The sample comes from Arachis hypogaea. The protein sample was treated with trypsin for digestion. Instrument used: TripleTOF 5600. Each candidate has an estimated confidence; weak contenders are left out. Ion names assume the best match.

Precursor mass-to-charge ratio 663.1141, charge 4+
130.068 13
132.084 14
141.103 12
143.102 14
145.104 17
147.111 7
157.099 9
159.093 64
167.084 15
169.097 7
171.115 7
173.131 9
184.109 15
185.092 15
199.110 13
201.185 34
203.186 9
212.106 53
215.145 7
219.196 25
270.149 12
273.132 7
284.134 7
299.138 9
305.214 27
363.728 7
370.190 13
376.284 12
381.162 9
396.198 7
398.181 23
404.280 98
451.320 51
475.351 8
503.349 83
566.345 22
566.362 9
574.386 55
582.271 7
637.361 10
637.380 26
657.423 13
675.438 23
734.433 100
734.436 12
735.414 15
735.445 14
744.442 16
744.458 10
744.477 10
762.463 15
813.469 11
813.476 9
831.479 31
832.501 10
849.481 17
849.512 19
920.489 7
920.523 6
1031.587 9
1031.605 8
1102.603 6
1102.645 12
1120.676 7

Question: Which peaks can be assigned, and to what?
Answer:
| m/z | ion |
|---|---|
| 141.103 | int PA-CO |
| 157.099 | int PS-CO |
| 159.093 | Imm-W |
| 169.097 | int PA |
| 185.092 | int PS |
| 199.110 | int TP |
| 305.214 | cleaved tag |
| 376.284 | a1 |
| 398.181 | int PNW |
| 404.280 | b1 |
| 451.320 | y1 |
| 475.351 | a2 |
| 503.349 | b2 |
| 566.345 | y2 |
| 574.386 | b3 |
| 582.271 | int PSPNW |
| 637.380 | y3 |
| 657.423 | b4-H2O |
| 675.438 | b4 |
| 734.436 | y4 |
| 744.458 | b5-H2O |
| 762.463 | b5 |
| 831.479 | b6-H2O |
| 849.512 | b6 |
| 920.523 | y5 |
| 1031.605 | b8-H2O |
| 1102.645 | b9-H2O |

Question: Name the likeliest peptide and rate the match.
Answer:
  (itraq8)-VVATSSISAITPSPNWPADK(itraq8), probability 99%

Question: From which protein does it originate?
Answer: NAD-dependent epimerase/dehydratase domain-containing protein (Ahy_A01g004331, A0A445EVS5), residues 120 to 139.